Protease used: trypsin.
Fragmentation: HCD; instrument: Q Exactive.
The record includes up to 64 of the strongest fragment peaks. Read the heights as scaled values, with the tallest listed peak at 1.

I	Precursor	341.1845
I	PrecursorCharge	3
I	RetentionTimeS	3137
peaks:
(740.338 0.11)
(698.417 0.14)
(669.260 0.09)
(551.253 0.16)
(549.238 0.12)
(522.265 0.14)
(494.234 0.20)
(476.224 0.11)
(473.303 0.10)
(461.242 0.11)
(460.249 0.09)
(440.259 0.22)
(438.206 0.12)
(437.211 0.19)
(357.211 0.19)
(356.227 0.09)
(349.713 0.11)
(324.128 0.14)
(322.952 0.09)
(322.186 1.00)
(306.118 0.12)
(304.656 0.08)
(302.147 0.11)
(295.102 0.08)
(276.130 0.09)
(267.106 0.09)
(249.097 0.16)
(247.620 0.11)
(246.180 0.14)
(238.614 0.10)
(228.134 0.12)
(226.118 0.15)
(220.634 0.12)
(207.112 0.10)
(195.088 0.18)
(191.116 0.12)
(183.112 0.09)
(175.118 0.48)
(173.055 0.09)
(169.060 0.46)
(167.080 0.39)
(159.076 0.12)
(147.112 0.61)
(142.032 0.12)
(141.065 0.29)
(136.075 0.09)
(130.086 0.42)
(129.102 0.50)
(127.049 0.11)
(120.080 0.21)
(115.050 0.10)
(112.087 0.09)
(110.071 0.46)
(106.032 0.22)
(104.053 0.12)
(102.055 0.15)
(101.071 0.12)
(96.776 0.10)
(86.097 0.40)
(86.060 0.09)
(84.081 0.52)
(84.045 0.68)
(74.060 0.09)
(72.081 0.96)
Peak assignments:
* 72.081 = imm. V
* 84.045 = imm. E-H2O
* 147.112 = y1
* 84.081 = imm. K-NH3
* 129.102 = y1-H2O
* 110.071 = imm. H
* 169.060 = b2-H2O
* 130.086 = y1-NH3
* 357.211 = y3-NH3
* 102.055 = imm. E
* 698.417 = y6
* 246.180 = y2
* 324.128 = b3
* 159.076 = a2
* 101.071 = imm. Q
* 306.118 = b3-H2O
* 549.238 = b5
* 349.713 = y6^2
* 473.303 = y4
* 356.227 = y3-H2O
* 74.060 = y1^2
Proposed sequence: GEHPQVQVK (very strong)
Calculated monoisotopic mass: 1020.5352 Da
Share of listed intensity explained: 46%
Bond coverage: 4 of 8
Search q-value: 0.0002